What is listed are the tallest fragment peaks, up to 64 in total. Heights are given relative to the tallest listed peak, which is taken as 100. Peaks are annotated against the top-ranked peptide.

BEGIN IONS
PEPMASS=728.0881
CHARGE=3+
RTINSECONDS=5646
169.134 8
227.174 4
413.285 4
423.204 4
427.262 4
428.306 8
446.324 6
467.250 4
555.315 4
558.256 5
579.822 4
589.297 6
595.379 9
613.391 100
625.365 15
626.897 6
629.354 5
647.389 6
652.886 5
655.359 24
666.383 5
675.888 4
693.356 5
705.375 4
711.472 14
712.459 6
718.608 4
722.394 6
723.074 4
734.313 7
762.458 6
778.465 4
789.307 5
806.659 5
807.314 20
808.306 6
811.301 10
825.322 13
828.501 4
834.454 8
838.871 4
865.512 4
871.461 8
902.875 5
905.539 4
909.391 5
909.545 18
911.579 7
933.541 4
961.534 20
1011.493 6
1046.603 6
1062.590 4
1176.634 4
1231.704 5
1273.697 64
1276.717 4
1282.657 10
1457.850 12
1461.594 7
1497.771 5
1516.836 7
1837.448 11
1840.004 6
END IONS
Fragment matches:
1273.697  y(12)
961.534  y(9)
909.545  b(9)
1516.836  b(16)-NH3
762.458  y(6)
722.394  precursor-NH3+++
666.383  b(14)-H2O++
1062.590  y(10)
579.822  y(11)-H2O++
1176.634  y(11)
Candidates:
- RLTLLGGPTPNTGAALDFVLR (90%)
PTMs: none
Molecular formula: C98H164N28O28
Calculated monoisotopic mass: 2181.2270 Da
Precursor mass error: +7.1 ppm
Share of listed intensity explained: 23%
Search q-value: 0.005

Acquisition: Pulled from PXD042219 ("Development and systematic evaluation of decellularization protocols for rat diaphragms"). Sample species: Rattus norvegicus. Digestion enzyme: trypsin. These spectra were measured on impact II.